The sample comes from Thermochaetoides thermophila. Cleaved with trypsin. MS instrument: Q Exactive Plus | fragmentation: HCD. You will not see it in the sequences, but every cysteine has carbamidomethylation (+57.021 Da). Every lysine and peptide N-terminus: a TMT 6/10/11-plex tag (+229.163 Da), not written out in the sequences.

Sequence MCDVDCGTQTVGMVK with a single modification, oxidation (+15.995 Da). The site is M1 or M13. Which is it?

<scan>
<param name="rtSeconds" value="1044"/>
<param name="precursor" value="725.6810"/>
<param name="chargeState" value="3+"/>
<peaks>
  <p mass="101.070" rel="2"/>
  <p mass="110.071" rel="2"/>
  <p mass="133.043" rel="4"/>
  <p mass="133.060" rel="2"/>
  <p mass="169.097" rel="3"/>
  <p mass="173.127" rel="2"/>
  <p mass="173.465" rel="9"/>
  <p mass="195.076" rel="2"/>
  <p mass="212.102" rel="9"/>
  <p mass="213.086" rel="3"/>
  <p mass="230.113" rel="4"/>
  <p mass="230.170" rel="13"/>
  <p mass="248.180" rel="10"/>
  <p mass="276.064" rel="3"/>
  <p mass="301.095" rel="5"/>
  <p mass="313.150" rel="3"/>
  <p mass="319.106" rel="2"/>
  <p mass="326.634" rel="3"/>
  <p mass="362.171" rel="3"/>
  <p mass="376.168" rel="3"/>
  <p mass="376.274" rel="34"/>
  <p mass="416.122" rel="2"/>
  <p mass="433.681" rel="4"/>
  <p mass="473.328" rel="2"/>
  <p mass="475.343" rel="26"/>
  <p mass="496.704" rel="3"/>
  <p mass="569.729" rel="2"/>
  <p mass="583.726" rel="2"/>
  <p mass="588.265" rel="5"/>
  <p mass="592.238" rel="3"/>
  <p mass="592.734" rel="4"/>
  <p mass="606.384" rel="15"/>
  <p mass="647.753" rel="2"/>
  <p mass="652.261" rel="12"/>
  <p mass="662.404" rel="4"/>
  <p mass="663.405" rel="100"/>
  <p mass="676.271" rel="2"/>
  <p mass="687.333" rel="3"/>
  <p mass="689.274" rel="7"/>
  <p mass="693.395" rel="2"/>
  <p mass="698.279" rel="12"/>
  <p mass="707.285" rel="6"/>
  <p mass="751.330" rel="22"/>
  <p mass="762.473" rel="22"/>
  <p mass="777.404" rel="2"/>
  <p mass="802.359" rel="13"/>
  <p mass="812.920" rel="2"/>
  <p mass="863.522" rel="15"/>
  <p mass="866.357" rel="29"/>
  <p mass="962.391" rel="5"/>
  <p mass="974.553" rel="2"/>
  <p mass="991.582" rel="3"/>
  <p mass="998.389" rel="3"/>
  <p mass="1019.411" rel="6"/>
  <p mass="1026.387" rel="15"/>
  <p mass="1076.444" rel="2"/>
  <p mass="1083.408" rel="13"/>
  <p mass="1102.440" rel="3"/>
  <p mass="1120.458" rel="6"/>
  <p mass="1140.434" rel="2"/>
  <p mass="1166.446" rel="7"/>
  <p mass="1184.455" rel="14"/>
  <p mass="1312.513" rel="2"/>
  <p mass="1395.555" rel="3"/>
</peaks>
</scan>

The location is M1: M[+15.9949]CDVDCGTQTVGMVK. The fragment evidence, y4 at 663.405, b4 at 751.330 and b5 at 866.357, agrees with M1 but not with M13.

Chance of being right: 99%
Marked peaks:
mz,ion
101.070,immonium Q
133.043,immonium C(cam)
212.102,internal-TQ-H2O
230.113,internal-TQ
230.170,cleaved tag
276.064,internal-CD
301.095,internal-CGT-H2O
319.106,internal-CGT
376.274,y1
475.343,y2
588.265,b3-CH4SO
606.384,y3
652.261,b3
663.405,y4
687.333,b4-CH4SO
751.330,b4
762.473,y5
802.359,b5-CH4SO
863.522,y6
866.357,b5
962.391,b6-CH4SO
974.553,y7-NH3
991.582,y7
998.389,a6
1019.411,b7-CH4SO
1026.387,b6
1083.408,b7
1120.458,b8-CH4SO
1166.446,b8-H2O
1184.455,b8
1312.513,b9
1395.555,b10-H2O